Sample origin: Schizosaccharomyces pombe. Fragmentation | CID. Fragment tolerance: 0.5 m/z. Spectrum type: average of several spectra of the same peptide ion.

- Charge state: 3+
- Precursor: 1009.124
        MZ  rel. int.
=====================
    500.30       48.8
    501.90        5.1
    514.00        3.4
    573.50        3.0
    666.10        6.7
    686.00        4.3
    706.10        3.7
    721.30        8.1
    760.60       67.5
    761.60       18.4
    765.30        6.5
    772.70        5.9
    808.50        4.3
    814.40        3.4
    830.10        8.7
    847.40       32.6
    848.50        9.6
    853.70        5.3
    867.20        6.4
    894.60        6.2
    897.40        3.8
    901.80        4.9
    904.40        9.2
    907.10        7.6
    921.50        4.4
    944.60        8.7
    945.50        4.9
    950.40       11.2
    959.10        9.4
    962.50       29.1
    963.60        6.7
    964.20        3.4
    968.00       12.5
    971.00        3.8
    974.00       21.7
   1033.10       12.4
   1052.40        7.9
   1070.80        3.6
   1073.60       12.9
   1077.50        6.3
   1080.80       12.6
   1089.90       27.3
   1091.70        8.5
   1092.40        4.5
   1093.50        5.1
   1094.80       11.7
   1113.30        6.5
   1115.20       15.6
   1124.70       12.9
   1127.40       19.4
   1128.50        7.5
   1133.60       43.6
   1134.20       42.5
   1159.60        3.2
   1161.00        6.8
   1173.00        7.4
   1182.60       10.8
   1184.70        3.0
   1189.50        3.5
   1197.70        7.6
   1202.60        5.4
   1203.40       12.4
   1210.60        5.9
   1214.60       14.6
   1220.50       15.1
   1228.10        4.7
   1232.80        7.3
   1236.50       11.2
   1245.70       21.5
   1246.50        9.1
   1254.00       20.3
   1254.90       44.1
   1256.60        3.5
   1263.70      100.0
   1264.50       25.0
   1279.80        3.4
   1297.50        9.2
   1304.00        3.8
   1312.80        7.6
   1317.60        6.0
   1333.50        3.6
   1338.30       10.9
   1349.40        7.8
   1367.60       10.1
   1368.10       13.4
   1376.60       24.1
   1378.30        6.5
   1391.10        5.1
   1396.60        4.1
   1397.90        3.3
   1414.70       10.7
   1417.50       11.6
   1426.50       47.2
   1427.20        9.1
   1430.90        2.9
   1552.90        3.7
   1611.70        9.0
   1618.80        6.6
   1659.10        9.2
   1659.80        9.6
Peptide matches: {"SFLDVEHGEISTVDEFEEDSPYPEVR": 0.99}
Monoisotopic mass: 3024.3513 Da
Explained intensity: 55%
Bonds covered: 13 of 25
Source protein: Sexual differentiation process protein isp4 (isp4, P40900)
Taxon: Schizosaccharomyces pombe
Residues whose order the peaks leave open: S1-V5, E6-I10, T12-V13, D14-E15, P21-Y22, P23-E24
Explained peaks:
* 1263.70 = b22 2+
* 760.60 = y6
* 500.30 = y4
* 1426.50 = b25 2+
* 1254.90 = b22-H2O 2+
* 1133.60 = b20 2+
* 847.40 = y7
* 962.50 = y8
* 1089.90 = b19 2+
* 1376.60 = b24 2+
* 1127.40 = b10
* 761.60 = y6 isotope
* 1220.50 = y10
* 1214.60 = b11
* 1124.70 = b20-H2O 2+
* 1073.60 = y9-H2O
* 968.00 = b17 2+
* 950.40 = y16 2+
* 1414.70 = b13
* 1367.60 = y11
* 848.50 = y7 isotope
* 959.10 = b17-H2O 2+
* 1297.50 = b12-H2O
* 1611.70 = y13
* 830.10 = b15 2+
* 1091.70 = y9
* 1128.50 = b10 isotope
* 1232.80 = y21 2+
* 963.60 = y8 isotope
* 1202.60 = y10-H2O